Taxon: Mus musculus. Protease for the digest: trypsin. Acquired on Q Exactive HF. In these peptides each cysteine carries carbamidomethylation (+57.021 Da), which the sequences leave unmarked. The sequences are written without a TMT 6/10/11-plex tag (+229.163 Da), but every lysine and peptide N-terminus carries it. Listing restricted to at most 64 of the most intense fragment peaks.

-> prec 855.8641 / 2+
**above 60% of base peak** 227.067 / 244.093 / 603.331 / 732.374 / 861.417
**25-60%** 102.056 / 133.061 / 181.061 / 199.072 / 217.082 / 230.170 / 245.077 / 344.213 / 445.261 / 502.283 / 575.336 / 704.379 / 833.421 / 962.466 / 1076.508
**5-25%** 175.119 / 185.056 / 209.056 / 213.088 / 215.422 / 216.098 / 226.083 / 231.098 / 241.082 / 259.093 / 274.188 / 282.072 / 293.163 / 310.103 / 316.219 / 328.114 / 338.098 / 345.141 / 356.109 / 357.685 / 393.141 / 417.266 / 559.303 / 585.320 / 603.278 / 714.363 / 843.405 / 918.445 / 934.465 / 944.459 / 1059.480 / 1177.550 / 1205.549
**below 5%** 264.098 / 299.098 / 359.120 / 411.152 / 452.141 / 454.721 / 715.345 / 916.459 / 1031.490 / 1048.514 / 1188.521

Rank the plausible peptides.
NTGTEETNEEDEN - 99%

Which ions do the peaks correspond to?
imm E 102.056
y1 133.061
int. TE-H2O 213.088
int. TN 216.098
cleaved tag 230.170
int. TE 231.098
int. EE-H2O 241.082
y2-H2O 244.093
y2-NH3 245.077
int. EE 259.093
a1 316.219
b1 344.213
int. ETN 345.141
y3-H2O 359.120
a2 417.266
b2 445.261
b3 502.283
a4 575.336
b4-H2O 585.320
b4 603.331
a5 704.379
b5-H2O 714.363
b5-NH3 715.345
b5 732.374
a6 833.421
b6-H2O 843.405
b6 861.417
a7 934.465
b7-H2O 944.459
b7 962.466
a8 1048.514
b8-NH3 1059.480
b8 1076.508
a9 1177.550
b9-NH3 1188.521
b9 1205.549

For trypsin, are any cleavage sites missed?
Missed sites: 0.

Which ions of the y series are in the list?
y1.

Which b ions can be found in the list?
b1, b2, b3, b4, b5, b6, b7, b8 and b9.